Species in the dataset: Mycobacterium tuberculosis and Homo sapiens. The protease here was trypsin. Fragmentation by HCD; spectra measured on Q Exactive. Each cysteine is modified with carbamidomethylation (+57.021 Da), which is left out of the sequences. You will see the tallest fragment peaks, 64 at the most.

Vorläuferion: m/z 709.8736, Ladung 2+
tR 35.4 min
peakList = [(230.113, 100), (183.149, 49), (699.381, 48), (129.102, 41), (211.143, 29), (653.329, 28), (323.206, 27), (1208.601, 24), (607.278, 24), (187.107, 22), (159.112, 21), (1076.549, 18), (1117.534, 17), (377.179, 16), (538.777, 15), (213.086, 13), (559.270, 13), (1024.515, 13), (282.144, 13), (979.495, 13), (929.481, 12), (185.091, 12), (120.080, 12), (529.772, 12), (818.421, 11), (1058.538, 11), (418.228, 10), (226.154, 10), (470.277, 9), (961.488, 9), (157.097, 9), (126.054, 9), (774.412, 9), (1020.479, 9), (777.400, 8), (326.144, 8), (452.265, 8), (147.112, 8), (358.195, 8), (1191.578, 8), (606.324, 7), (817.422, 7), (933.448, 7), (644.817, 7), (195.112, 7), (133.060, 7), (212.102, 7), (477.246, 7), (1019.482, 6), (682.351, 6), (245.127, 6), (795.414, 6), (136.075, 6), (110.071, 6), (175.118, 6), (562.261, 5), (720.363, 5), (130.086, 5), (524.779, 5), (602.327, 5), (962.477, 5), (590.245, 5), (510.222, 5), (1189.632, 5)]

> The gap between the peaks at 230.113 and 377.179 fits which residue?
It works out to 147.066, which fits phenylalanine (F) (residue mass 147.068).

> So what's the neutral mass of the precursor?
The expression (m/z − 1.00728) × 2 evaluates to 1417.733 Da.

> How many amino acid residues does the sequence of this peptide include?
A total of 13 residues.

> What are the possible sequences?
LPPSPNNPPKFPN - very high, 99%

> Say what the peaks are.
y(1)	133.060
y(2)	230.113
y(3)	377.179
y(5)	602.327
y(6)	699.381
y(9)	1024.515
y(11)	1208.601
y(12)++	653.329
b(2)	211.143
b(6)	606.324
b(7)	720.363
b(8)	817.422
b(11)	1189.632
y(2)-H2O	212.102
y(2)-NH3	213.086
y(6)-NH3	682.351
y(11)-NH3	1191.578
y(12)-NH3++	644.817
a(2)	183.149
int PS-CO	157.097
int PS	185.091
int PP	195.112
int PK	226.154
int FP	245.127
int PPS	282.144
int PPK	323.206
int PNN	326.144
int PPKF	470.277
int PPSPNN	607.278
F immonium	120.080

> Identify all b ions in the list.
b2, b6, b7, b8 and b11.

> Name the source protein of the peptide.
Mucin-7 (MUC7, Q8TAX7, Homo sapiens), residues 74 to 86.

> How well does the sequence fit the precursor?
Error in ppm: -1.9 (calculated m/z 709.8750).

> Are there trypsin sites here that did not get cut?
Number missed: 1, directly after K10.